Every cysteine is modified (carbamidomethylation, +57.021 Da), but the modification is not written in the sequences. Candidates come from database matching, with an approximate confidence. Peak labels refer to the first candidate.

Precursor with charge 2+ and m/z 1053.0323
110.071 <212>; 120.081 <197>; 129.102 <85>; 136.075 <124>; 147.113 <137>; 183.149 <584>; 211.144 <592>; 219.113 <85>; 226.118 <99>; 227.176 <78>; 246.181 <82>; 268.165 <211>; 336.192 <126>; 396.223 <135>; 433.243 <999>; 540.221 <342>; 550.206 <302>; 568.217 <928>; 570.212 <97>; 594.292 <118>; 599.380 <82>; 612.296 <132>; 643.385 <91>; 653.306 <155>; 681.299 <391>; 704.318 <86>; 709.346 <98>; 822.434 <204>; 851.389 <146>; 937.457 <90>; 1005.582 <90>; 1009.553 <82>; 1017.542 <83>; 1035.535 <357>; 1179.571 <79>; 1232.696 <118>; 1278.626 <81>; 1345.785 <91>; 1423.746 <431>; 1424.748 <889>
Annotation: {"336.192": "y3", "433.243": "y4", "643.385": "y6", "219.113": "b2", "704.318": "b6", "851.389": "b7", "120.081": "immonium F"}
Putative peptide: AFIDEQFPQGISEPIPLGF, moderate
Measured neutral mass: 2104.050 Da

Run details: Proteolytic enzyme: trypsin. Frag. method: HCD.